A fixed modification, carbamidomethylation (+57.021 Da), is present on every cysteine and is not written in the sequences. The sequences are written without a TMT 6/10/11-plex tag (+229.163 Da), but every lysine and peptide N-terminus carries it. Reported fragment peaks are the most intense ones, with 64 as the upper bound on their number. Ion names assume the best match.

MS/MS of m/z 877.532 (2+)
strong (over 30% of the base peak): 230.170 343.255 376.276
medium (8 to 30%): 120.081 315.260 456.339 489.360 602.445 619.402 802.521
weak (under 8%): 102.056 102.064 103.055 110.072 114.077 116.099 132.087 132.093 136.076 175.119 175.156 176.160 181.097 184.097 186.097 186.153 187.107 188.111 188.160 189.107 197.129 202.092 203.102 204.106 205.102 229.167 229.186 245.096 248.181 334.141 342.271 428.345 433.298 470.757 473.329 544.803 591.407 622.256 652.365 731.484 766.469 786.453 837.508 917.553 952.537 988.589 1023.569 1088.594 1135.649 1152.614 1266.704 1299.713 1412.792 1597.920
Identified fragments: y1 +K 376.276, y2 +L 489.360, y3 +L 602.445, y4 +E 731.484, y5 +A 802.521, y6 +D 917.553, y7 +A 988.589, y8 +F 1135.649, b1 +I 343.255, b2 +I 456.339, b3 +Y 619.402, b4 +F 766.469, b5 +A 837.508, b6 +D 952.537, b7 +A 1023.569, b8 +E 1152.614, a1 315.260, a2 428.345, a3 591.407, int(FAD) 334.141, imm E 102.056, imm F 120.081, imm Y 136.076, whole tag 230.170
Top candidate: IIYFADAELLK
P(correct): 99%
Alternatives: none in contention
Modified residues: only the fixed ones
Formula: C79[13C]8H138N14[15N]2O21
Theoretical neutral mass: 1753.0432 Da
Matched intensity: 75%
Bonds covered: 10 of 10
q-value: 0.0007
Protein's organism: Mus musculus
Precursor neutral mass: 1753.049 Da
Stretches of unproven order: none

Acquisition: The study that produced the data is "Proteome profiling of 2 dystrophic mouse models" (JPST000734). Taxonomy: Mus musculus. Proteins were cut into peptides with trypsin. Precursors were fragmented using HCD; instrument: Q Exactive.